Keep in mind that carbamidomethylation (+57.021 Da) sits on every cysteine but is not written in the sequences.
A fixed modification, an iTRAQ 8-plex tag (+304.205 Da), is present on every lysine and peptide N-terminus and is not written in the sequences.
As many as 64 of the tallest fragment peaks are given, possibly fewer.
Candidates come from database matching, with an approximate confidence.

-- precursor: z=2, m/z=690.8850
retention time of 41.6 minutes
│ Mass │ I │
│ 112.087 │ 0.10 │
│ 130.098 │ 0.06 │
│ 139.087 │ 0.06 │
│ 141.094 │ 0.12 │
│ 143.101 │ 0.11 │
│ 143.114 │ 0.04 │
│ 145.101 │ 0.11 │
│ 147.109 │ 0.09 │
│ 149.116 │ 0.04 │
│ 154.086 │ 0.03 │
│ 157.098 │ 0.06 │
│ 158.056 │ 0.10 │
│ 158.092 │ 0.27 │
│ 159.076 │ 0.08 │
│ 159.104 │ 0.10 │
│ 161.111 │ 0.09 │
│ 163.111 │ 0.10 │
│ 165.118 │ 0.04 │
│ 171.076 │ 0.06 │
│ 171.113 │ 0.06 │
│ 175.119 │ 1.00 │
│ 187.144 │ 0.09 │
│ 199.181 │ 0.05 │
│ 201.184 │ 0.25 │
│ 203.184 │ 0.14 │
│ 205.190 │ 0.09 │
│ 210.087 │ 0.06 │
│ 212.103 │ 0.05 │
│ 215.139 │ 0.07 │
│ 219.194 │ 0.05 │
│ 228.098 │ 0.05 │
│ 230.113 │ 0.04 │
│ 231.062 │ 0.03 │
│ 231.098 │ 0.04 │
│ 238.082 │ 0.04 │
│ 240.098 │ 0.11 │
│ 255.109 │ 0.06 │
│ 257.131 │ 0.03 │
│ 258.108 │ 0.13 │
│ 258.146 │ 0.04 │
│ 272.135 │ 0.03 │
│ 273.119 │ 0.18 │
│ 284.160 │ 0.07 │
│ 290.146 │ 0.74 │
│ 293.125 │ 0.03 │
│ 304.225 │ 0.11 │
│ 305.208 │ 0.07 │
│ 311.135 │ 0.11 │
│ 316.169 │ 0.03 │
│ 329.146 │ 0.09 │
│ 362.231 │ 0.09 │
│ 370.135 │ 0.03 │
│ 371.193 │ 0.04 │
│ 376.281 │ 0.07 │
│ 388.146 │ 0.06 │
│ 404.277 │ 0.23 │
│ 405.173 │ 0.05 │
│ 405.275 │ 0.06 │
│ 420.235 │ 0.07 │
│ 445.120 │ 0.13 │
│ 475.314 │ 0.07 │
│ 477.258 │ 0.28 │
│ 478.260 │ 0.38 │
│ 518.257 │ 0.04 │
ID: VASSTLLDDR
Assignment confidence: almost certain
Formula: C51[13C]7H101N16[15N]O21
Mass error: -0.6 ppm
Share of listed intensity explained: 40%
Backbone bonds with an ion: 6 of 9
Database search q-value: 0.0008
Protein: General vesicular transport factor p115 (Uso1, P41542)
Protein positions: 30-39
Peak annotations: imm(R-NH3) = 112.09, y1-NH3 = 158.09, y1 = 175.12, y2-H2O = 272.14, y2-NH3 = 273.12, y2 = 290.15, intact tag = 305.21, y3-NH3 = 388.15, b1 = 404.28, y3 = 405.17, b1 M+1 = 405.28, b2 = 475.31, y4 = 518.26

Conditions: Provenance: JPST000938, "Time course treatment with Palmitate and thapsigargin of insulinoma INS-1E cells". Sample organism: Rattus rattus. Proteins were digested with trypsin. The fragmentation method was HCD, and the measurements were made on LTQ Orbitrap Velos.